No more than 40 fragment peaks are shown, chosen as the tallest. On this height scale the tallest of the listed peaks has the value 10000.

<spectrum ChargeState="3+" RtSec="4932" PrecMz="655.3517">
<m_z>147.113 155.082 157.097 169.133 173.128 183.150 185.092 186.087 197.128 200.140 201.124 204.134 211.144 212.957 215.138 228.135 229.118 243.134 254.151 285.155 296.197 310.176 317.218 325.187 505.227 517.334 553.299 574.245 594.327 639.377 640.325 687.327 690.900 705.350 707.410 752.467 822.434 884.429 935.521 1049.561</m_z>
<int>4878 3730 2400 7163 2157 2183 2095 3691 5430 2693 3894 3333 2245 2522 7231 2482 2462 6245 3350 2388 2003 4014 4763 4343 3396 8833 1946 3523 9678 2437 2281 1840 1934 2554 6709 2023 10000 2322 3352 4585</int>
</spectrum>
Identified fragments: [(147.113, "y1"), (310.176, "y2"), (594.327, "y5"), (707.410, "y6"), (822.434, "y7"), (935.521, "y8"), (1049.561, "y9"), (243.134, "b2"), (505.227, "b4"), (705.350, "b6"), (687.327, "b6-H2O"), (215.138, "a2"), (157.097, "internal-SP-CO"), (173.128, "internal-IS-CO"), (183.150, "internal-PL-CO"), (185.092, "internal-SP"), (186.087, "internal-GQ"), (200.140, "internal-LN-CO"), (201.124, "internal-IS"), (211.144, "internal-PL"), (228.135, "internal-LN"), (229.118, "internal-DI"), (285.155, "internal-GQV"), (325.187, "internal-PLN"), (553.299, "internal-PLNLD")]
Candidates, best first:
1) LEFDISPLNLDIGQVYK, 0.99
Bond coverage: 10 of 16
Species: Bos taurus

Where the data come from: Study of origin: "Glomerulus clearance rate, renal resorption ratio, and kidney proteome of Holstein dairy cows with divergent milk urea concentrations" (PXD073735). The sample was sourced from Bos taurus. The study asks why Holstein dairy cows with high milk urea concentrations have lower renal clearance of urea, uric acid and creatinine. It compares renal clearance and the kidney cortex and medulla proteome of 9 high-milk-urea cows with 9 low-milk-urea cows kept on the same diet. Kidney cortex and medulla powder was lysed, separated by SDS-PAGE, and each lane cut into 10 slices for in-gel trypsin digestion. Peptides were run on EASY-nLC 1200 C18 nanoLC with a Q Exactive HF Orbitrap; slice data merged per animal. The peptides result from digestion with trypsin. These spectra were measured on Q Exactive HF.